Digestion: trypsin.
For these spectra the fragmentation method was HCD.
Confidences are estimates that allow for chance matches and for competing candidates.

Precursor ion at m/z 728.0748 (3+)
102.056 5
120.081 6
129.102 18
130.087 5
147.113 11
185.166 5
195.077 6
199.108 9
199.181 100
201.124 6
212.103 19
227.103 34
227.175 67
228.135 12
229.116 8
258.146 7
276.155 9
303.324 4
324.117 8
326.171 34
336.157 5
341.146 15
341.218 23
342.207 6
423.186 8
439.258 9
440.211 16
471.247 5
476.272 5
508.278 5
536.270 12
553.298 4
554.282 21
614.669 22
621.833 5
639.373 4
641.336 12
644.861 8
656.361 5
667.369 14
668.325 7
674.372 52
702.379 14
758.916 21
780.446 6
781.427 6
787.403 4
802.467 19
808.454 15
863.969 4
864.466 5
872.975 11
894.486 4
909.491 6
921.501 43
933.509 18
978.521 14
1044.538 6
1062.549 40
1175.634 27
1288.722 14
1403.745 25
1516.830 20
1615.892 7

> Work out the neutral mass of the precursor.
Take the m/z, subtract 1.00728, multiply what remains by 3, and you get 2181.203 Da.

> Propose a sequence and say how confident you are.
1) ILNPEVIDLIEMKPTSIEK, probability 99%

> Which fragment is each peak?
- a2, 199.18
- b2, 227.18
- y6, 674.37
- y16^2+, 921.50
- y9, 1062.55
- internal-PE, 227.10
- internal-PEV, 326.17
- y10, 1175.63
- y12, 1403.75
- b3, 341.22
- y16^3+, 614.67
- y13^2+, 758.92
- internal-PEVID, 554.28
- y13, 1516.83
- internal-NP, 212.10
- y7, 802.47
- y8, 933.51
- y1-18, 129.10
- internal-NPEV, 440.21
- internal-NPE, 341.15
- y14^2+, 808.45
- y12^2+, 702.38
- y17^2+, 978.52
- y11, 1288.72
- internal-PEVIDL, 667.37
- internal-LN, 228.14
- y1, 147.11
- y15^2+, 872.98
- y2, 276.16
- internal-PT, 199.11
- internal-PEVI, 439.26
- internal-EV, 229.12
- y11^2+, 644.86
- y2-18, 258.15
- y14, 1615.89
- internal-SI, 201.12
- y9-18, 1044.54
- y4, 476.27
- y15-17^2+, 864.47
- immonium E, 102.06
- y6-18, 656.36
- y1-17, 130.09
- internal-DLIE, 471.25
- b8, 894.49
- y15-18^2+, 863.97